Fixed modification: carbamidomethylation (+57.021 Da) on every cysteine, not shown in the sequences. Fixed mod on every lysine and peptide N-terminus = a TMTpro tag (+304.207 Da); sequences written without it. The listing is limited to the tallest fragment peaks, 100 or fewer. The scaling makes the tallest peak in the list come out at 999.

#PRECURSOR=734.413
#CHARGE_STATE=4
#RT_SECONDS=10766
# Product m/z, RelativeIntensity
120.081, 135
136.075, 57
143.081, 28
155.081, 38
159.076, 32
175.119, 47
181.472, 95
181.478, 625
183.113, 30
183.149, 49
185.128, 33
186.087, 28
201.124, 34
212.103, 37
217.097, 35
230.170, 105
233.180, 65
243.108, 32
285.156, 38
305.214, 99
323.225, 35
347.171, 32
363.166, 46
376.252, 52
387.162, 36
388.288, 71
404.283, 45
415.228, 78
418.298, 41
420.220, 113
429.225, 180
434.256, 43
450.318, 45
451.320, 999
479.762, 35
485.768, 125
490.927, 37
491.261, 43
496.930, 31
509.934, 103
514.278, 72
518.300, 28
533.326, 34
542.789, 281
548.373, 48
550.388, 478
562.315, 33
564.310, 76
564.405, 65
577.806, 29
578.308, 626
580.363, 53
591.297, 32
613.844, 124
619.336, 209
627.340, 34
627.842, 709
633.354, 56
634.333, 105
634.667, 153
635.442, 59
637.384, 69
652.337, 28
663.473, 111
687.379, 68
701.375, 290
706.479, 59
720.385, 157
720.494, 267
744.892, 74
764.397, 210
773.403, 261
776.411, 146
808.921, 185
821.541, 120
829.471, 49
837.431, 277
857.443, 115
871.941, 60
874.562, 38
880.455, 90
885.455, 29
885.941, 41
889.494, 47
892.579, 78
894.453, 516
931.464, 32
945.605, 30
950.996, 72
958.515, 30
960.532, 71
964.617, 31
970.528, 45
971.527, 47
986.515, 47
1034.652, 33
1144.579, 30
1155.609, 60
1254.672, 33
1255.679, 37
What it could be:
- EQASHLGGAVFSGAGNIAAATGLVK - 0.99
PTMs: only the fixed ones
Chemical formula: C117[13C]14H214N32[15N]4O39
Cleavages seen: 24 of 24
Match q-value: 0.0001
Precursor neutral mass: 2933.623 Da
Residues whose order the peaks leave open: none
Assigned peaks:
ion	m/z
imm(F)	120.081
internal AA	143.081
internal AS	159.076
internal IA	185.128
internal GGA	186.087
internal AGN	243.108
internal GNI	285.156
tag ion	305.214
internal FSGA	363.166
b5-H2O++	420.220
b5++	429.225
b1	434.256
y1	451.320
b6++	485.768
b7++	514.278
b8++	542.789
y2	550.388
b2	562.315
b9++	578.308
b10++	627.842
b3	633.354
y3	663.473
b11++	701.375
b4	720.385
y4	720.494
b12++	744.892
b13-H2O++	764.397
b13++	773.403
b14++	808.921
y5	821.541
b15++	837.431
b5	857.443
y6-H2O	874.562
b16-H2O++	885.455
b16-NH3++	885.941
y6	892.579
b16++	894.453
y7-H2O	945.605
b17++	950.996
b6	970.528
b6 iso1	971.527
b18++	986.515
y8	1034.652
b9	1155.609
b10	1254.672
b10 iso1	1255.679

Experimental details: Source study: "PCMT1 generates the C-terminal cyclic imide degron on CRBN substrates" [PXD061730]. The study covers Homo sapiens and Mus musculus. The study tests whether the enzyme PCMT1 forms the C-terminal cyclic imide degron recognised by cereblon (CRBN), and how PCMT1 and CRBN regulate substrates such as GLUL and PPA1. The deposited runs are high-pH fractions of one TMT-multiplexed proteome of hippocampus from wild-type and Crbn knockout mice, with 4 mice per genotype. Recorded for this sample: run type: fraction series; material: hippocampus; tmt channels: wild type and Crbn knockout mice (4 each); fraction: 7. The digesting enzyme was trypsin. Instrument: Orbitrap Eclipse; fragmentation: HCD.